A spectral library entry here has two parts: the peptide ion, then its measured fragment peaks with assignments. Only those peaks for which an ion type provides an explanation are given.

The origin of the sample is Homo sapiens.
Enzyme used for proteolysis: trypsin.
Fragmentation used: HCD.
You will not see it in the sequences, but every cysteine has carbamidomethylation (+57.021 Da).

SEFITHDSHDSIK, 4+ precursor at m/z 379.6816
110.07	43	immonium H
120.08	100	immonium F
129.10	63	y1-H2O
130.09	38	y1-NH3
147.11	65	y1
189.09	54	a2
217.08	37	b2
260.20	5	y2
340.13	8	int HDS
347.23	8	y3
354.14	5	int THD
462.26	7	y4
469.72	24	y8++
520.24	21	y9++
576.79	4	y10++
686.34	8	y6
801.38	18	y7
Estimated probability: 99%